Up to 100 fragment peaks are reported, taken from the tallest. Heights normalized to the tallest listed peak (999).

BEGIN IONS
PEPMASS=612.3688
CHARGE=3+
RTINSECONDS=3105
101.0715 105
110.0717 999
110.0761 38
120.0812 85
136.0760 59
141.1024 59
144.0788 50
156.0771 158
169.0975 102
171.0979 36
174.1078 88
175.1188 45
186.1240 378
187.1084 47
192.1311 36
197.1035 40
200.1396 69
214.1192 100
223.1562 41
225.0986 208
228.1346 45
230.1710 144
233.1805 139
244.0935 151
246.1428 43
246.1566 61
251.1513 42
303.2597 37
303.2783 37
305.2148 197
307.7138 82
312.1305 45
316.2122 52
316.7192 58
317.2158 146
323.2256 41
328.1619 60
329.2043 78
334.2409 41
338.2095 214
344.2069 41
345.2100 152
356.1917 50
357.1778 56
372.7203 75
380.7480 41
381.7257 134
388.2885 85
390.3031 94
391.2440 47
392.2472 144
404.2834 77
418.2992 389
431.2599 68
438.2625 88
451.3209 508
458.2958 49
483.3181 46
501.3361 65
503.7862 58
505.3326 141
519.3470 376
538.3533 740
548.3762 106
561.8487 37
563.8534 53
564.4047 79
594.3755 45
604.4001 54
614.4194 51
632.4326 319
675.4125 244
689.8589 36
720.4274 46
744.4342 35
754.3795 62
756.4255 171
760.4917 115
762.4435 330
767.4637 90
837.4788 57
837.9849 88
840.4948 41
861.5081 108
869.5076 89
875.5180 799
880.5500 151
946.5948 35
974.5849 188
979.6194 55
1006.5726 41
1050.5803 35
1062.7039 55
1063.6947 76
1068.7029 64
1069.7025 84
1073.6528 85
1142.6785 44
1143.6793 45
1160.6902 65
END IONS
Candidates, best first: {"(tmtpro)-ITLQDVVSHSK(tmtpro)": 0.99}
Modified residues: a TMTpro tag on the N-terminus and a TMTpro tag on K11
Molecular formula: C69[13C]14H141N17[15N]4O24
Calculated mass: 1834.0809 Da
Bond coverage: 10 of 10
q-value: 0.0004
Species: Homo sapiens
Precursor neutral mass: 1834.085 Da
Ion assignments: 101.0715 -> Q immonium, 110.0717 -> H immonium, 169.0975 -> int(VS-H2O), 187.1084 -> int(VS), 197.1035 -> int(SH-CO), 225.0986 -> int(SH), 244.0935 -> int(QD), 305.2148 -> tag ion, 312.1305 -> int(SHS), 329.2043 -> y3-H2O 2+, 338.2095 -> y3 2+, 357.1778 -> int(LQD), 372.7203 -> y4-H2O 2+, 381.7257 -> y4 2+, 390.3031 -> a1, 418.2992 -> b1, 431.2599 -> y5 2+, 451.3209 -> y1, 501.3361 -> b2-H2O, 519.3470 -> b2, 538.3533 -> y2, 614.4194 -> b3-H2O, 632.4326 -> b3, 675.4125 -> y3, 744.4342 -> y4-H2O, 760.4917 -> b4, 762.4435 -> y4, 861.5081 -> y5, 875.5180 -> b5, 946.5948 -> a6, 974.5849 -> b6, 1073.6528 -> b7, 1142.6785 -> b8-H2O, 1143.6793 -> b8-H2O iso1, 1160.6902 -> b8

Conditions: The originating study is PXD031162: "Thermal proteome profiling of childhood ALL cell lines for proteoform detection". The biological source of the sample is Homo sapiens. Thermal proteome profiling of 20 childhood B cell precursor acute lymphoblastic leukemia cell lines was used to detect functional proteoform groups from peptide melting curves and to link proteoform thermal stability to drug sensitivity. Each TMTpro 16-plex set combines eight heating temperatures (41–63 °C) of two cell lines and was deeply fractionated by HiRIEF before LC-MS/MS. Sample conditions: material: cells; health: childhood B cell precursor acute lymphoblastic leukemia; extract: soluble protein after heat treatment; fraction: 55. Proteolytic enzyme: trypsin. MS/MS on Q Exactive HF, fragmentation by HCD.